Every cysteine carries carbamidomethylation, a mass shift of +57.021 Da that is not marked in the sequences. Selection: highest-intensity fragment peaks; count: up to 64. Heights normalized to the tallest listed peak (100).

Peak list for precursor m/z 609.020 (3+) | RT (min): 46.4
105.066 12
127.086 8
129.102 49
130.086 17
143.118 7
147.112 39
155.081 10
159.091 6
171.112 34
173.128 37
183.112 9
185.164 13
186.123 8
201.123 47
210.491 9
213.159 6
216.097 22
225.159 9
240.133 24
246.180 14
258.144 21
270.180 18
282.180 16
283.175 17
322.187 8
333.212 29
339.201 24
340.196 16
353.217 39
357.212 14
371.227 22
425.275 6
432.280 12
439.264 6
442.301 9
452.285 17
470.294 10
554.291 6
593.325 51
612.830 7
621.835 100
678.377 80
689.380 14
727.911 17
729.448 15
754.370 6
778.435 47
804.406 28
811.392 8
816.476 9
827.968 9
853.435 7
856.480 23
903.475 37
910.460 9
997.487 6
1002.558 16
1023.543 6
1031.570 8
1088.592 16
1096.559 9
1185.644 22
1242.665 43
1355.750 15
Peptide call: LGVTVIGPGKVDQEVSVK
P(correct): 99%
Elemental formula: C81H141N21O26
Theoretical neutral mass: 1824.0357 Da
Intensity explained: 83%
Backbone bonds with an ion: 16 of 17
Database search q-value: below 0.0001
Measured neutral mass: 1824.038 Da
Explained peaks:
105.066 12 ?
127.086 8 internal GP-CO
129.102 49 y1-H2O
130.086 17 y1-NH3
143.118 7 a2
147.112 39 y1
155.081 10 internal GP
159.091 6 ?
171.112 34 b2
173.128 37 internal VT-CO
183.112 9 internal VT-H2O
185.164 13 internal VI-CO
186.123 8 internal GK
201.123 47 internal VT
210.491 9 ?
213.159 6 internal VI
216.097 22 ?
225.159 9 ?
240.133 24 internal GVT-H2O
246.180 14 y2
258.144 21 internal GVT
270.180 18 b3
282.180 16 ?
283.175 17 internal PGK
322.187 8 ?
333.212 29 y3
339.201 24 ?
340.196 16 internal GPGK
353.217 39 b4-H2O
357.212 14 internal GVTV
371.227 22 b4
425.275 6 ?
432.280 12 y4
439.264 6 ?
442.301 9 a5
452.285 17 b5-H2O
470.294 10 b5
554.291 6 ?
593.325 51 y11++
612.830 7 y12-H2O++
621.835 100 y12++
678.377 80 y13++
689.380 14 y6
727.911 17 y14++
729.448 15 ?
754.370 6 ?
778.435 47 y15++
804.406 28 y7
811.392 8 ?
816.476 9 ?
827.968 9 y16++
853.435 7 ?
856.480 23 y17++
903.475 37 y8
910.460 9 ?
997.487 6 ?
1002.558 16 ?
1023.543 6 ?
1031.570 8 y9
1088.592 16 y10
1096.559 9 ?
1185.644 22 y11
1242.665 43 y12
1355.750 15 y13

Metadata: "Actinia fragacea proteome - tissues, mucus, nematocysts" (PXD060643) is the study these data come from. Sample source (organism): Actinia fragacea. Enzymatic digestion was performed using trypsin. For these measurements the instrument was Q Exactive HF.